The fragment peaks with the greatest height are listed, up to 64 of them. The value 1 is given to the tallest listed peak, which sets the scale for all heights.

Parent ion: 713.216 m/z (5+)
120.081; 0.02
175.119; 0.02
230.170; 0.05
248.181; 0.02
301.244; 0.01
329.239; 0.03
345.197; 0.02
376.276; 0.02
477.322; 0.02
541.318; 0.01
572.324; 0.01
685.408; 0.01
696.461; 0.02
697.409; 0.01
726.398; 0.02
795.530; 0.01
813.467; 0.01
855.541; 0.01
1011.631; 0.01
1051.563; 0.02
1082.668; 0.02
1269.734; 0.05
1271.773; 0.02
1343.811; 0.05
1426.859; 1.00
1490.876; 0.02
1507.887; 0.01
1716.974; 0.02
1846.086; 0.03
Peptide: [+229.1629]-VPDQGFIK[+229.1629]FPEPGAIK[+229.1629]VPEQGYTK[+229.1629] (confidence 90%)
Modified residues: a TMT 6/10/11-plex tag on the N-terminus, a TMT 6/10/11-plex tag on K8, a TMT 6/10/11-plex tag on K16 and a TMT 6/10/11-plex tag on K24
Formula: C156[13C]16H269N33[15N]4O43
Theoretical neutral mass: 3561.0418 Da
Explained intensity: 22%
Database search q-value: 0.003
Marked peaks: 376.28 (y(1)+), 477.32 (y(2)+), 697.41 (y(4)+), 1051.56 (y(7)+), 1507.89 (y(9)+), 1846.09 (y(13)+), 329.24 (b(1)+), 541.32 (b(3)+), 726.40 (b(5)+), 1343.81 (b(8)+), 1490.88 (b(9)+), 1716.97 (b(11)+), 301.24 (a(1)+), 120.08 (immonium F), 230.17 (whole tag)

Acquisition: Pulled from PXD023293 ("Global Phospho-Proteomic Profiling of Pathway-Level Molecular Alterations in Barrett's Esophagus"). The analysed material came from Homo sapiens. Sample details: material: esophageal biopsy; multiplexed: Barrett's esophagus, paired adjacent normal and non-Barrett's control biopsies. Digest: trypsin. Analysis was carried out on Q Exactive HF-X. Where isotope peaks gave a fragment's charge, it was converted to its singly charged m/z.